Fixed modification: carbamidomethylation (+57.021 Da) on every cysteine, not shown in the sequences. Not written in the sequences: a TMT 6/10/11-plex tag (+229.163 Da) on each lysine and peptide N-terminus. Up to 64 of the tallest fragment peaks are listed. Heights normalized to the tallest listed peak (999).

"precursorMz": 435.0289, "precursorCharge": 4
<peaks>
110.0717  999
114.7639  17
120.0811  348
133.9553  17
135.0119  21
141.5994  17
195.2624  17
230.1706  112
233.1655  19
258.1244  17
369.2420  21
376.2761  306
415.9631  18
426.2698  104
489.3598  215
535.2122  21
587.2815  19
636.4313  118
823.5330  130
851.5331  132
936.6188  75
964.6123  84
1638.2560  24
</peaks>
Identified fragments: 376.2761 (y1 +K) | 489.3598 (y2 +I) | 636.4313 (y3 +F) | 851.5331 (b6) | 426.2698 (b6++) | 964.6123 (b7 +L) | 823.5330 (a6) | 936.6188 (a7) | 110.0717 (imm H) | 120.0811 (imm F) | 230.1706 (intact tag)
Assignment: RPSLPALHFIK
P(correct): 0.99
Theoretical neutral mass: 1736.0867 Da
Precursor mass error: -0.1 ppm
Bonds covered: 5 of 10
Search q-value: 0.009
Protein match: Isoform IB of Tyrosine-protein kinase ABL1 (ABL1, P00519-2)
Protein's organism: Homo sapiens

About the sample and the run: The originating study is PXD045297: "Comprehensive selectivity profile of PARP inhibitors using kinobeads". Species: Homo sapiens. Recorded for this sample: material: lysate mix of HEK293, K-562, HepG2 cells and placenta; method: kinobeads pull-down, TMT labelled. The peptides result from digestion with trypsin.